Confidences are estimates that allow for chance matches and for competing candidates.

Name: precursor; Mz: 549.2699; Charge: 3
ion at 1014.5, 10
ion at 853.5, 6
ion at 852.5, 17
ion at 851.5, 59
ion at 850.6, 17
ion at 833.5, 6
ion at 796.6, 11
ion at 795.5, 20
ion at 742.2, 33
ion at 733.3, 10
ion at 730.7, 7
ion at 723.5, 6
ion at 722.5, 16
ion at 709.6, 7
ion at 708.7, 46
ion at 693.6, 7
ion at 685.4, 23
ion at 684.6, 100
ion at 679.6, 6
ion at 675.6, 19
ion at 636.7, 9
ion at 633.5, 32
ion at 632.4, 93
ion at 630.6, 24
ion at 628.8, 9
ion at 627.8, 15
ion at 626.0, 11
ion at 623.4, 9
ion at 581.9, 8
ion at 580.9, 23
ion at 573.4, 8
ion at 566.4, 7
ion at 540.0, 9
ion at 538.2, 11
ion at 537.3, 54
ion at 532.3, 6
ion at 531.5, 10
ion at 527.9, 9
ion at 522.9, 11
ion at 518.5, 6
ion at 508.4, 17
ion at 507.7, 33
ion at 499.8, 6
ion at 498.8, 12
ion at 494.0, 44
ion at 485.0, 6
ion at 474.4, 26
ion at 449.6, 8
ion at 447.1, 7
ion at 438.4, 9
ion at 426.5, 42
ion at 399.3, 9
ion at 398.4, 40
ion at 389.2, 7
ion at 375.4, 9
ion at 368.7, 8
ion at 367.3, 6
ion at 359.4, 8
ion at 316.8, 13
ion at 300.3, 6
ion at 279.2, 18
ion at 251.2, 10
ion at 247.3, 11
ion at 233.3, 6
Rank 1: YDIKDTDYSADLVK
Probability: 0.99
Formula: C73H112N16O27
Monoisotopic mass: 1644.7883 Da
Share of listed intensity explained: 53%
Backbone bonds with an ion: 8 of 13
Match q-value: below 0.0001
Protein: Choline transporter-like protein (CGI_10020454, K1RSZ8)
Position in protein: 138-151
Taxon: Magallana gigas
Residues the ladder does not order: K4-T6, S9-A10, L12-K14
Peak identities: y12++ at 684.6, y6 at 632.4, b7 at 851.5, b7++ at 426.5, y7++ at 398.4, y13++ at 742.2, b8++ at 507.7, y6 13C at 633.5, y4 at 474.4, y7 at 795.5, b2 at 279.2, b7 13C at 852.5, y11++ at 627.8, y6++ at 316.8, b8-H2O++ at 498.8, y7 13C at 796.6, b8 at 1014.5, a2 at 251.2, b6++ at 368.7, y3 at 359.4, b7-H2O at 833.5

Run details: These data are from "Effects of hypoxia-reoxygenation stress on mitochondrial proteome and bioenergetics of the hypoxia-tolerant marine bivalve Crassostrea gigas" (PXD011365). This one is from Magallana gigas. Sample details: material: gill mitochondria; extract: phosphoprotein-enriched mitochondrial proteins. Protease: trypsin. Low-resolution MS/MS; allow 0.5 m/z on fragment masses.